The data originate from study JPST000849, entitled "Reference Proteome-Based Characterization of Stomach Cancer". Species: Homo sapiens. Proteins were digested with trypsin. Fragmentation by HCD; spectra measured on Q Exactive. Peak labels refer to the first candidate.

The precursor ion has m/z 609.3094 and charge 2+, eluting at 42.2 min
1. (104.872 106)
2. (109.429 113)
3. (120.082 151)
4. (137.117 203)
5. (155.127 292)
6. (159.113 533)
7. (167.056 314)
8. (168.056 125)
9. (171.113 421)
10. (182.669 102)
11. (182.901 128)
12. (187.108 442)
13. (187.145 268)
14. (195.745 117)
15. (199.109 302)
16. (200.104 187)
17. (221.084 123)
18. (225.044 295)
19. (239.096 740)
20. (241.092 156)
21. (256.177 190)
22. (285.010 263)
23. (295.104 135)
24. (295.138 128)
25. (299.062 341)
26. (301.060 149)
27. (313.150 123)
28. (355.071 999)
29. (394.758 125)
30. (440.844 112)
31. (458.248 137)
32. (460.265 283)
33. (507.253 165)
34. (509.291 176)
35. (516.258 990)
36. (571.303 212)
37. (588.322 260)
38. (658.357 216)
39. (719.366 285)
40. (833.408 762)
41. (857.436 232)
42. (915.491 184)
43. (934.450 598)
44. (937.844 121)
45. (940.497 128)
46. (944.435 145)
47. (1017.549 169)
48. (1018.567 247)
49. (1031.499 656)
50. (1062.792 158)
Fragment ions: y1 +K(+8) (155.127), y2 +T (256.177), y4 +GF (460.265), y5 +Q (588.322), y6 +M (719.366), y7 +N (833.408), y8 +T (934.450), y9++ +P (516.258), b2 +VS (187.108), y1-H2O (137.117), y5-NH3 (571.303), y9-H2O++ (507.253), b9-H2O (944.435), a2 (159.113), internal PT-CO (171.113), internal PT (199.109), internal PTN-H2O (295.138), internal PTN (313.150), F immonium (120.082)
Potential peptides:
* VSPTNMQGFTK(+8) (prob. 0.99)
Mods: a heavy SILAC label on K11
Formula: C46[13C]6H84N12[15N]2O17S
Precursor error: +3.4 ppm
Matched intensity: 47%
Bonds covered: 8 of 10
From protein: Histone deacetylase 3 (HDAC3, O15379)
Location: 73-83
Taxon: Homo sapiens
Observed mass: 1216.604 Da